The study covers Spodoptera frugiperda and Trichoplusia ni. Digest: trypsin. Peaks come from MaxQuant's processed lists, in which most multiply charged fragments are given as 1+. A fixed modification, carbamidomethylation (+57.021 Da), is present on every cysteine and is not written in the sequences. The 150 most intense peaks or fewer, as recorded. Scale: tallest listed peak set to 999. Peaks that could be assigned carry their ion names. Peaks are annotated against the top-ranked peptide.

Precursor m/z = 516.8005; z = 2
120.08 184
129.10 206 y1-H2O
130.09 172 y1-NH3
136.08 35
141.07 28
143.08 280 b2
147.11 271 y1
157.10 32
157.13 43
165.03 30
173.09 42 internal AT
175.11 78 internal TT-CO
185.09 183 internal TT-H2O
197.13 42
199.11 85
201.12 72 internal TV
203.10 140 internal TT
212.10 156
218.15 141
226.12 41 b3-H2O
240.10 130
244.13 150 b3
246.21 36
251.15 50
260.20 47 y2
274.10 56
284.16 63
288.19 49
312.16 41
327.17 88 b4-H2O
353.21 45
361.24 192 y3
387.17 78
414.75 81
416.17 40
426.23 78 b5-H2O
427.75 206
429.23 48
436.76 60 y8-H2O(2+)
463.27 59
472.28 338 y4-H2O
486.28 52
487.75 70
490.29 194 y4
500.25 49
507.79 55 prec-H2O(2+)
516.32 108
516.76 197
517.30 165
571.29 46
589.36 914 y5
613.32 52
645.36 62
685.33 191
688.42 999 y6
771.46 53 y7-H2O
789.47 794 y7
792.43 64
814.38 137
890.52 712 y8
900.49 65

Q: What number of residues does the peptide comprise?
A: The peptide is 10 residues long.

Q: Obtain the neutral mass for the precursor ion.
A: 1031.586 Da, found by subtracting 1.00728 from the m/z and multiplying the difference by 2.

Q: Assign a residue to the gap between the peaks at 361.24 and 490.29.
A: gap=129.05; residue=glutamate (E); residue mass=129.04

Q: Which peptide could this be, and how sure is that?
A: {"AATTVVETLK": "99%"}

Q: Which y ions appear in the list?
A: y1, y2, y3, y4, y5, y6, y7 and y8.

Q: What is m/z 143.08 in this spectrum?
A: The peak at m/z 143.08 comes from b2, that is, the first 2 residues (AA), charge 1+.